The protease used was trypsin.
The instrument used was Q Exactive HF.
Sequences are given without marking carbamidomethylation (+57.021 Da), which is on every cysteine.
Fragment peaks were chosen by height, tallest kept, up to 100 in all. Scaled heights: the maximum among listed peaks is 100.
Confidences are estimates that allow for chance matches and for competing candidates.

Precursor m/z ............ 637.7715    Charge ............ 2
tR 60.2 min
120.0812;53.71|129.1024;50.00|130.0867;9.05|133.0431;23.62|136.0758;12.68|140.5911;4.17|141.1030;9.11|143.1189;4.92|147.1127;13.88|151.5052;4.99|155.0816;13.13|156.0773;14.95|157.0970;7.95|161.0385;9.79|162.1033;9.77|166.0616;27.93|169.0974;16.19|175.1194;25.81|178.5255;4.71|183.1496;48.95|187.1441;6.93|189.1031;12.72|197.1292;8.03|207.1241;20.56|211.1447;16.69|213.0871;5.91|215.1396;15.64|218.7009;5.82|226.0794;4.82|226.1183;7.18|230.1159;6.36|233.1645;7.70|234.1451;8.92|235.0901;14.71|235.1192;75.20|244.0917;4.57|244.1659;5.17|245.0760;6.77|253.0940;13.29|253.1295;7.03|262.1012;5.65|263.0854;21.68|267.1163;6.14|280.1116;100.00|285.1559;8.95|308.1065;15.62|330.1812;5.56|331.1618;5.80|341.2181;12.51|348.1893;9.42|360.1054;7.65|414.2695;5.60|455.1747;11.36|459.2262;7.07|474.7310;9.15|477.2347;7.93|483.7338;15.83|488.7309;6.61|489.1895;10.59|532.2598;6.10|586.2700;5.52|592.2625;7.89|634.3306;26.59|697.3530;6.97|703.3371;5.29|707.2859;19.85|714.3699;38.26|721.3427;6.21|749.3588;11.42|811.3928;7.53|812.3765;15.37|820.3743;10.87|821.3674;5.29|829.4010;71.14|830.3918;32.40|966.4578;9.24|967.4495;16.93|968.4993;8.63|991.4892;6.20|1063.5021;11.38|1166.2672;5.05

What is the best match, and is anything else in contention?
CFFIDDENSK (prob. 99%)

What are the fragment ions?
m/z 280.1116: a2
m/z 120.0812: immonium F
m/z 129.1024: y1-H2O
m/z 133.0431: a1
m/z 707.2859: y6
m/z 967.4495: y8
m/z 308.1065: b2
m/z 147.1127: y1
m/z 455.1747: b3
m/z 820.3743: y7
m/z 348.1893: y3
m/z 130.0867: y1-NH3
m/z 234.1451: y2
m/z 477.2347: y4
m/z 592.2625: y5
m/z 360.1054: internal DDE
m/z 459.2262: y4-H2O
m/z 331.1618: y3-NH3
m/z 330.1812: y3-H2O
Another precursor seems to contribute: GVQLEDGPASFR (2+, m/z 638.32): b2 157.0970, y1 175.1194, b3 285.1559, y6 634.3306, y7 749.3588, y9 991.4892